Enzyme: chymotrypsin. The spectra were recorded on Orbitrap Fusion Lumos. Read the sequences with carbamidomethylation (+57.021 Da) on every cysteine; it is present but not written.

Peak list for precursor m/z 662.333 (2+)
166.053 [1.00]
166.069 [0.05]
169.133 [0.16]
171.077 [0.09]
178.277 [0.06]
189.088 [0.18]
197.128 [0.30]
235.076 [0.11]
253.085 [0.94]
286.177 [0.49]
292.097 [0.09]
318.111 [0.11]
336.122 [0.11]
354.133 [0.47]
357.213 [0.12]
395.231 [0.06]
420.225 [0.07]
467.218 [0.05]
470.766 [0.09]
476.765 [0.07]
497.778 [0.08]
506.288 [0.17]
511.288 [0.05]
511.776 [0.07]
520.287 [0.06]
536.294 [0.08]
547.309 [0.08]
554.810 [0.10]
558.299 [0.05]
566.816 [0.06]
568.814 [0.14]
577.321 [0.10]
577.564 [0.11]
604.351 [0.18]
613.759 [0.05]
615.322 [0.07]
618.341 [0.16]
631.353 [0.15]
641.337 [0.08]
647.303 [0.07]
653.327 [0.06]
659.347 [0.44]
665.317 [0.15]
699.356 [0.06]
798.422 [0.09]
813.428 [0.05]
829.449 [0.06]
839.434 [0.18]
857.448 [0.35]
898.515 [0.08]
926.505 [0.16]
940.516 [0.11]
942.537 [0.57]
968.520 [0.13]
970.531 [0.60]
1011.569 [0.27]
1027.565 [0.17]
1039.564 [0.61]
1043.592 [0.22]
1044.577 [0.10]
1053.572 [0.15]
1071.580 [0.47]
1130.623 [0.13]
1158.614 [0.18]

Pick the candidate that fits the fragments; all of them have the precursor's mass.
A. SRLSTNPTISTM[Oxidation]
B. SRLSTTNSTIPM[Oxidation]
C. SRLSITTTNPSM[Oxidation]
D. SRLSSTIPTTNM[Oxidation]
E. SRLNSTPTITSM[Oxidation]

(E)
b and y ions matched: 8 for A, 2 for B, 5 for C, 3 for D and 12 for E.

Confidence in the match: confident
Matched peaks:
  166.053 y1
  189.088 y2-CH4SO
  235.076 y2-H2O
  253.085 y2
  336.122 y3-H2O
  354.133 y3
  420.225 b8-H2O(2+)
  467.218 y4
  476.765 b9-H2O(2+)
  536.294 b10(2+)
  558.299 b5
  631.353 a6
  641.337 b6-H2O
  647.303 y6-H2O
  653.327 precursor-H2O(2+)
  659.347 b6
  665.317 y6
  829.449 a8
  839.434 b8-H2O
  857.448 b8
  942.537 a9
  970.531 b9
  1043.592 a10
  1053.572 b10-H2O
  1071.580 b10
  1130.623 a11
  1158.614 b11